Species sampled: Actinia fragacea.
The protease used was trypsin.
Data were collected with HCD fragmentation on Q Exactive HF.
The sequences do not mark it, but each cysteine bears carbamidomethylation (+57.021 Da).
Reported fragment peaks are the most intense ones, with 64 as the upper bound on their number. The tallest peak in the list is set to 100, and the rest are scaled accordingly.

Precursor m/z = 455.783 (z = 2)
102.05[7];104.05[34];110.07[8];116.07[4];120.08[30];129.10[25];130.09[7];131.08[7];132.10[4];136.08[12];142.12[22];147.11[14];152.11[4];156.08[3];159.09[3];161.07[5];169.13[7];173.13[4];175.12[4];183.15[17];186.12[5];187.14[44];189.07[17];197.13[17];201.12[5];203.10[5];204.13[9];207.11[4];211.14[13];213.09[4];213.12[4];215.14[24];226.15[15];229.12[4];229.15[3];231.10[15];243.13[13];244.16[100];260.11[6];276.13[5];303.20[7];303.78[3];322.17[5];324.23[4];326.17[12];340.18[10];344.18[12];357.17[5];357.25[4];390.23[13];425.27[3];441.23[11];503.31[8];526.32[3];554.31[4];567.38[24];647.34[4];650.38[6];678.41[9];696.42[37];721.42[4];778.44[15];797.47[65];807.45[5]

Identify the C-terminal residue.
The residue is lysine (K).

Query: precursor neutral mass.
By the relation M = (m/z − 1.00728) × 2, M is 909.551 Da.

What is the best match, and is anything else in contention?
1. ITELPLPK | 99%

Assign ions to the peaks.
- y1+, 147.11
- y2+, 244.16
- y3+, 357.25
- y5+, 567.38
- y6+, 696.42
- y7+, 797.47
- b2+, 215.14
- b3+, 344.18
- b5+, 554.31
- y1-H2O+, 129.10
- y1-NH3+, 130.09
- y2-H2O+, 226.15
- y6-H2O+, 678.41
- y7-H2O++, 390.23
- b2-H2O+, 197.13
- b3-H2O+, 326.17
- a2+, 187.14
- a5+, 526.32
- LP-CO internal, 183.15
- TE-CO internal, 203.10
- LP internal, 211.14
- TE-H2O internal, 213.09
- TE internal, 231.10
- EL internal, 243.13
- ELP-H2O internal, 322.17
- LPL internal, 324.23
- ELP internal, 340.18
- TELP internal, 441.23
- imm E, 102.05

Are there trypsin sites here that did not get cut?
Zero.

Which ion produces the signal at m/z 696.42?
The peak at m/z 696.42 is y6+: the last 6 residues (ELPLPK), charge 1+.

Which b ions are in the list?
b2, b3 and b5.

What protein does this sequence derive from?
non-specific serine/threonine protein kinase (LOC116292725, A0A6P8HHR5, Actinia tenebrosa), residues 61 to 68.